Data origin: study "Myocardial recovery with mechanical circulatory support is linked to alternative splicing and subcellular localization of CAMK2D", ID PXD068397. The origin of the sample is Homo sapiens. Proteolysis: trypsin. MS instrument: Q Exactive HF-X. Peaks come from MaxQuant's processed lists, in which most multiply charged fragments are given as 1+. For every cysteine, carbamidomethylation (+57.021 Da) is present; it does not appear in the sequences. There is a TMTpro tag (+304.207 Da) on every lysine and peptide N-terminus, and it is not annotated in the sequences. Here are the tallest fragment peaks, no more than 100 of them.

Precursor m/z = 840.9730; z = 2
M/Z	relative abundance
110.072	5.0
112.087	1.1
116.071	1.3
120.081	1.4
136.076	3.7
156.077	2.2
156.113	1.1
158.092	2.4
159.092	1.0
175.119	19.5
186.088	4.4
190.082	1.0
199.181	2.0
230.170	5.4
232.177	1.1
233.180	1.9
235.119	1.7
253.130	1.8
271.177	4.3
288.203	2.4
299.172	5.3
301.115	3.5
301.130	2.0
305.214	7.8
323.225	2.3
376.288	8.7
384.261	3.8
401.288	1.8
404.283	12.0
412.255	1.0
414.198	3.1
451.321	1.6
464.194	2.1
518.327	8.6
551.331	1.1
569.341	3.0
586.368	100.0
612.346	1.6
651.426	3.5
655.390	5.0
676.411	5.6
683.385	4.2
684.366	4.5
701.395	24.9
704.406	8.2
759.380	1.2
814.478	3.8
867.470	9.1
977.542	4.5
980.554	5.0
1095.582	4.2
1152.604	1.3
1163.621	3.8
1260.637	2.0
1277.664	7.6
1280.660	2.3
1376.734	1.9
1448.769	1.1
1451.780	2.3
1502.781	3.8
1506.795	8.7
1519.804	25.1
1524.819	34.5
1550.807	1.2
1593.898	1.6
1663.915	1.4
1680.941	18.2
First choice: VNWYLN[Deamidated]GQLIR - high, 99%
Modified residues: deamidation on N6 | Theoretical neutral mass: 1679.9320 Da | Precursor mass error: -0.3 ppm | Bond coverage: 10 of 10 | Species: Homo sapiens
Explained peaks:
imm. R-17 112.087
imm. Y 136.076
y1-17 158.092
imm. W 159.092
y1 175.119
internal-GQ 186.088
y2-17 271.177
y2 288.203
internal-GQL 299.172
internal-N[Deamidated]GQ 301.115
internal-NW 301.130
tag ion 305.214
a1 376.288
y3-17 384.261
y3 401.288
b1 404.283
internal-GQLI 412.255
internal-LN[Deamidated]GQ 414.198
internal-NWY 464.194
b2 518.327
y5-17 569.341
y5 586.368
a3 676.411
y6-17 684.366
y6 701.395
b3 704.406
y7 814.478
b4 867.470
y8 977.542
b5 980.554
b6 1095.582
b7 1152.604
y9 1163.621
y10-17 1260.637
y10 1277.664
b8 1280.660
precursor 1680.941